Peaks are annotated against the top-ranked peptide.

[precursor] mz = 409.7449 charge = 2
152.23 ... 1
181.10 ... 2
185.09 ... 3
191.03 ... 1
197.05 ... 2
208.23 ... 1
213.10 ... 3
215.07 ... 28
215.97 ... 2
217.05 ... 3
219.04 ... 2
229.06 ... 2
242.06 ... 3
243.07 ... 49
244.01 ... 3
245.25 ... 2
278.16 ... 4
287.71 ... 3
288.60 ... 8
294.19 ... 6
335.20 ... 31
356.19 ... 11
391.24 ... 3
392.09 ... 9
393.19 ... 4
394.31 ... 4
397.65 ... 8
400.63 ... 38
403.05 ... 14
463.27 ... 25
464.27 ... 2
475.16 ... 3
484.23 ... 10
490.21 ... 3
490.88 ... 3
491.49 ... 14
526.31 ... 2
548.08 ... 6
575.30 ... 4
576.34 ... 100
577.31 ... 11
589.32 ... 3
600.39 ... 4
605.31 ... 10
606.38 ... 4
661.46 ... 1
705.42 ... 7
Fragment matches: 181.10 = y1; 278.16 = y2; 335.20 = y3; 463.27 = y4; 576.34 = y5; 288.60 = y5++; 705.42 = y6; 243.07 = b2; 356.19 = b3; 484.23 = b4; 215.07 = a2; 400.63 = precursor-H2O++; 464.27 = y4 iso1; 577.31 = y5 iso1
Putative peptide: LELQGPR[+6.0201]
Estimated confidence: almost certain, 99%
Calculated monoisotopic mass: 817.4753 Da; Matched intensity: 71%; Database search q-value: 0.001; Measured neutral mass: 817.475 Da; Order not fixed by the main ion series: none

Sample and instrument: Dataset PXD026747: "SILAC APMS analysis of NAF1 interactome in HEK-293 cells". organism=Homo sapiens. Experimental condition: strain: Flp-In T-REx 293; material: cells; time: 3 h induction. The protease used was trypsin. The mass spectrometer used for acquisition was LTQ Orbitrap Elite. Low-resolution MS/MS; allow 0.5 m/z on fragment masses.